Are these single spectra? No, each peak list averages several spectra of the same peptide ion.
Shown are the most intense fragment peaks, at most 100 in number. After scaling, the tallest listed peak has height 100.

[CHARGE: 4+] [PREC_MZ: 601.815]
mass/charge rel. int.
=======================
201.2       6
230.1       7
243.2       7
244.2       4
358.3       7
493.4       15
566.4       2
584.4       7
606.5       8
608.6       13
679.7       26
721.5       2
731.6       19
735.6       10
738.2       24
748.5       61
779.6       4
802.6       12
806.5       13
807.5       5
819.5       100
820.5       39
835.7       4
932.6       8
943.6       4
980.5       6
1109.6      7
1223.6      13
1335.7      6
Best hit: HLLEIEAHSGGVNDIAFSRPNK [confident, 99%]
Cleavages seen: 10 of 21
Order taken from the database: H1-E4, S9-N13, F17-R19, P20-K22
Annotation: {"819.5": "y7", "748.5": "y6", "820.5": "y7 isotope", "679.7": "b13^2", "731.6": "y14^2", "493.4": "b4", "806.5": "b7", "802.6": "y7-17", "735.6": "b6", "606.5": "b5", "932.6": "y8", "358.3": "y3", "243.2": "y2-18", "584.4": "y5-17", "807.5": "b7 isotope", "943.6": "b8", "835.7": "y16^2"}

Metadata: Sample origin: Zea mays. The experiment used HCD for fragmentation. MS2 resolution: low (0.5 m/z tolerance).